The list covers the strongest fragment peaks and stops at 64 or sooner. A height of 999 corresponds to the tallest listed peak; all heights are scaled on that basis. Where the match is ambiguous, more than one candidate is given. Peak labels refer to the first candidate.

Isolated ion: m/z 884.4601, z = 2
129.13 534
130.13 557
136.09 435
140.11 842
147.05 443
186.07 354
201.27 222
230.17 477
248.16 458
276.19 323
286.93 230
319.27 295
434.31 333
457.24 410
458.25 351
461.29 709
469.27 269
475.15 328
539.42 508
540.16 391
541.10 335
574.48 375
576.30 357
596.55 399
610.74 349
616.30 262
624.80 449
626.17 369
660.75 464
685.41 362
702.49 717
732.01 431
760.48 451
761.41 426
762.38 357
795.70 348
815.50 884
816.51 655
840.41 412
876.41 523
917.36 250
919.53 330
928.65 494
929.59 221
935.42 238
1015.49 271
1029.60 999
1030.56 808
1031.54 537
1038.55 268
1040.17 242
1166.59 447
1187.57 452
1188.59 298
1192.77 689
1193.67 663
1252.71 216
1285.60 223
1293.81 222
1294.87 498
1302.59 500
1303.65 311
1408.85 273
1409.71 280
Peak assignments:
147.05 → y1 +K
276.19 → y2 +E
461.29 → y4 +GK
574.48 → y5 +L
702.49 → y6 +Q
815.50 → y7 +I
928.65 → y8 +I
1029.60 → y9 +T
1192.77 → y10 +Y
1293.81 → y11 +T
1408.85 → y12 +D
475.15 → b5
576.30 → b6 +T
840.41 → b8 +YT
129.13 → y1-H2O
457.24 → b5-H2O
935.42 → b9-H2O
1038.55 → a10
136.09 → imm(Y)
929.59 → y8 M+1
1030.56 → y9 M+1
1409.71 → y12 M+1
Assignment: SGTNDTYTIIQLGKEK - 99%
Elemental formula: C76H126N20O28
Monoisotopic mass: 1766.9050 Da
Intensity explained: 38%
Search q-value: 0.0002
Protein: Rab11 family-interacting protein 2 (Rab11fip2, G3XA57)
Observed mass: 1766.906 Da
Order not fixed by the main ion series: S1-N4, G13-K14

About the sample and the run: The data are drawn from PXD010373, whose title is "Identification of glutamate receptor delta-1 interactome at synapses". The sample derives from Mus musculus. Synaptic membranes from P15 brains; IP with anti-GluD1 or rabbit IgG cross-linked to protein G magnetic beads; on-bead trypsin/LysC digestion, C18 StageTip; nanoLC C18 50 cm, 100 min gradient; Orbitrap Fusion, HCD, ion trap MS/MS. Sample details: strain: Swiss; material: brain synaptic membrane fraction; time: postnatal day 15; extract: immunoprecipitation, on-bead tryptic digest. Digestion was done with trypsin. For these measurements the instrument was Orbitrap Fusion Lumos and fragmentation was done by HCD. Fragments were measured at unit resolution, so match them within 0.5 m/z.